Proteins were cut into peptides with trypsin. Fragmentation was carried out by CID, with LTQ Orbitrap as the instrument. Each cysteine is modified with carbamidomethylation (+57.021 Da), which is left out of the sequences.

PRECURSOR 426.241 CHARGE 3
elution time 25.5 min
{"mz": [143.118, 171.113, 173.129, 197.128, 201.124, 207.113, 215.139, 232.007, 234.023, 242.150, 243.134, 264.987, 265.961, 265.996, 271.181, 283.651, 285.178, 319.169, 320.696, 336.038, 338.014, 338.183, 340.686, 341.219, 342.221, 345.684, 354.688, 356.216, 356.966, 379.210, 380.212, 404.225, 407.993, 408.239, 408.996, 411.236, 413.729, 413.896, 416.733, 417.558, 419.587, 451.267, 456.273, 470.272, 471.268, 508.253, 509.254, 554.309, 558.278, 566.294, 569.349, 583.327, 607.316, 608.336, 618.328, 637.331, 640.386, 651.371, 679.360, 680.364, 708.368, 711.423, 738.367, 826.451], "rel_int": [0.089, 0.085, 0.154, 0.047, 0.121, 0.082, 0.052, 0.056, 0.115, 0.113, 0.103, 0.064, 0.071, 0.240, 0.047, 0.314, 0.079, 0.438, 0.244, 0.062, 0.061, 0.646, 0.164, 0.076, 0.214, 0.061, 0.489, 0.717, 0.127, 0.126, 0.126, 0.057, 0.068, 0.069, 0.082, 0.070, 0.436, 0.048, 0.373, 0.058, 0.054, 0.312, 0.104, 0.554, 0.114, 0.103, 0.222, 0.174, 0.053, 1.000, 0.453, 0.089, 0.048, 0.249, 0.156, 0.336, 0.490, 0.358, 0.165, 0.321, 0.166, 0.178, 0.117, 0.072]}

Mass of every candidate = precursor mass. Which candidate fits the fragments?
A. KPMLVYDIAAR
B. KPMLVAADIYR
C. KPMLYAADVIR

B. Series b and y, matched ions: 6 for A, 17 for B and 2 for C.

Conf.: secure
Interpreted peaks: {"int. VA-CO": 143.12, "int. VA": 171.11, "int. VAA": 242.15, "y4++": 283.65, "b5++": 285.18, "y5++": 319.17, "b6++": 320.70, "y2": 338.18, "y6-H2O++": 345.68, "y6++": 354.69, "b7++": 356.22, "y7++": 404.23, "b8++": 413.73, "y3": 451.27, "y4": 566.29, "b5": 569.35, "int. PMLVAA": 583.33, "y5": 637.33, "b6": 640.39, "y6": 708.37, "b7": 711.42, "b8": 826.45}